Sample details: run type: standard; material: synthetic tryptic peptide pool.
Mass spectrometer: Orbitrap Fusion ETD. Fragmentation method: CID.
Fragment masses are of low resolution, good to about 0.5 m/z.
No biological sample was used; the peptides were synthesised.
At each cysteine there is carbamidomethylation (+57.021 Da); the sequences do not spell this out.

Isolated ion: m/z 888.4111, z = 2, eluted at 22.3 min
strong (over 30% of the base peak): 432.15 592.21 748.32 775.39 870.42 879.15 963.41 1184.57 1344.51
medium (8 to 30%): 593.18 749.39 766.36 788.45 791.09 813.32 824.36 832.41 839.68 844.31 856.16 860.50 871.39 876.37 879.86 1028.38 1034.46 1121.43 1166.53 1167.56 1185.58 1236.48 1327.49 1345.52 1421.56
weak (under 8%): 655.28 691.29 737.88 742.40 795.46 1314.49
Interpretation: LLQGQDSASQGVCPCR, probability 99%
Modifications: only the fixed ones | Formula: C70H118N24O26S2 | Calculated mass: 1774.8091 Da | Bonds covered: 11 of 15 | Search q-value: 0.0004 | Observed mass: 1774.808 Da | Peptide ends: one end was not made by the enzyme | Residues the ladder does not order: G4-Q5, P14-R16
Peak identities: y3+ = 432.15 | y4+ = 592.21 | y5+ = 691.29 | y6+ = 748.32 | y7+ = 876.37 | y8+ = 963.41 | y9+ = 1034.46 | y10+ = 1121.43 | y11+ = 1236.48 | y13+ = 1421.56 | y14++ = 775.39 | b6+ = 655.28 | b7+ = 742.40 | b8+ = 813.32 | b10+ = 1028.38 | b12+ = 1184.57 | b13+ = 1344.51 | y14-H2O++ = 766.36 | b8-H2O+ = 795.46 | b12-H2O+ = 1166.53 | b13-NH3+ = 1327.49 | p-H2O++ = 879.15 | y4+ 13C = 593.18 | y6+ 13C = 749.39 | b12+ 13C = 1185.58 | b13+ 13C = 1345.52